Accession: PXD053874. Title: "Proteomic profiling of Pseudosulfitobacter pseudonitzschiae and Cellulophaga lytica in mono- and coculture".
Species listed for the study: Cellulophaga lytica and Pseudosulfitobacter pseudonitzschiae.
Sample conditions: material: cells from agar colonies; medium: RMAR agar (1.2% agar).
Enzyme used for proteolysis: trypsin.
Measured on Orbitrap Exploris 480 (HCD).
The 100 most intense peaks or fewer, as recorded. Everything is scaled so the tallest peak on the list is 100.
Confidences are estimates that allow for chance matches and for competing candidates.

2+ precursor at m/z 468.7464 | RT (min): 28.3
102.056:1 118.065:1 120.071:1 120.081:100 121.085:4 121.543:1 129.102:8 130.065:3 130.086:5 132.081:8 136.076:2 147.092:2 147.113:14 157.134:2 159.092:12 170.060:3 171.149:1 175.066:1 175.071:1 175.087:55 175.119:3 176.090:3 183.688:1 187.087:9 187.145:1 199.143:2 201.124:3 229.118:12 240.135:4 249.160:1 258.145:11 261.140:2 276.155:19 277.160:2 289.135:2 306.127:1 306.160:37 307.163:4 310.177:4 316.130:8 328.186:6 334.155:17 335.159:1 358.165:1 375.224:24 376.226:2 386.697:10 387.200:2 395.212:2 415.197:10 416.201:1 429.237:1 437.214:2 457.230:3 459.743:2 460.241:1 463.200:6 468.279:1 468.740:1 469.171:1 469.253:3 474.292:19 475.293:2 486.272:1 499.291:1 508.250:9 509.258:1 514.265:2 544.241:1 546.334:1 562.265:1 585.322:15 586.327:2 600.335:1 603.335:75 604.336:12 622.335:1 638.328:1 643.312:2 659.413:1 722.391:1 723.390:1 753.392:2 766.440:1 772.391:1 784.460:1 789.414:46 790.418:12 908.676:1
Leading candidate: FWEVVEK
Est. probability: 99%
Precursor error: +3.2 ppm
Intensity explained: 78%
Cleavages seen: 6 of 6
Protein match: Acetate--CoA ligase (Celly_1908, F0RCN4)
Protein positions: 328-334
Species: Cellulophaga lytica
Observed mass: 935.478 Da
Residues the ladder does not order: none
Interpreted peaks: 147.113 is y1+; 276.155 is y2+; 375.224 is y3+; 474.292 is y4+; 603.335 is y5+; 789.414 is y6+; 395.212 is y6++; 334.155 is b2+; 463.200 is b3+; 562.265 is b4+; 129.102 is y1-H2O+; 130.086 is y1-NH3+; 258.145 is y2-H2O+; 585.322 is y5-H2O+; 772.391 is y6-NH3+; 386.697 is y6-NH3++; 306.160 is a2+; 459.743 is parent-H2O++; 171.149 is int VV-CO; 199.143 is int VV; 201.124 is int EV-CO; 229.118 is int EV; 310.177 is int EVV-H2O; 316.130 is int WE; 328.186 is int EVV; 415.197 is int WEV; 457.230 is int EVVE; 514.265 is int WEVV; 102.056 is imm. E; 120.081 is imm. F; 159.092 is imm. W; 121.085 is imm. F 13C; 277.160 is y2+ 13C; 307.163 is a2+ 13C; 335.159 is b2+ 13C; 376.226 is y3+ 13C; 387.200 is y6-NH3++ 13C; 416.201 is int WEV 13C; 460.241 is parent-H2O++ 13C; 475.293 is y4+ 13C; 586.327 is y5-H2O+ 13C; 604.336 is y5+ 13C; 790.418 is y6+ 13C